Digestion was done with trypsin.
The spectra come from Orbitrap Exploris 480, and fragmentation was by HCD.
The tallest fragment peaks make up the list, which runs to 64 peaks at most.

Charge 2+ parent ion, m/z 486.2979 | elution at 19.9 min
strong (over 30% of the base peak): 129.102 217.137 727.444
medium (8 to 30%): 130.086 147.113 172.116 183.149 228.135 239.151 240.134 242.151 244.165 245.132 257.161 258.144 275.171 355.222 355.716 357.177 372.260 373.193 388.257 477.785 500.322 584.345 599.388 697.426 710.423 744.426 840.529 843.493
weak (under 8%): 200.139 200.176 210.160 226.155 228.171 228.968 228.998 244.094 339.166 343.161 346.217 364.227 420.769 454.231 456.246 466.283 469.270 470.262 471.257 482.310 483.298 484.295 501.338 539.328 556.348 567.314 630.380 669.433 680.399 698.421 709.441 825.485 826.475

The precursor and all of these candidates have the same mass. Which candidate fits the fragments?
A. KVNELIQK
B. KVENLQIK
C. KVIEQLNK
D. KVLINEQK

A

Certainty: confident, 99%
What each peak is: 147.11 (y1), 275.17 (y2), 388.26 (y3), 501.34 (y4), 630.38 (y5), 744.43 (y6), 843.49 (y7), 228.17 (b2), 471.26 (b4), 584.35 (b5), 697.43 (b6), 825.49 (b7), 129.10 (y1-18), 130.09 (y1-17), 257.16 (y2-18), 258.14 (y2-17), 826.48 (y7-17), 210.16 (b2-18), 454.23 (b4-17), 567.31 (b5-17), 680.40 (b6-17), 200.18 (a2), 556.35 (a5), 669.43 (a6), 477.79 (prec-17^2+), 339.17 (int NEL-18), 343.16 (int VNE), 357.18 (int NEL), 456.25 (int VNEL), 470.26 (int NELI)
Probably mixed in: MLQVQKPK, charge 2, m/z 486.29; its peaks: 244.17 (y2), 245.13 (b2), 372.26 (y3), 373.19 (b3), 500.32 (y4), 599.39 (y5), 727.44 (y6), 840.53 (y7)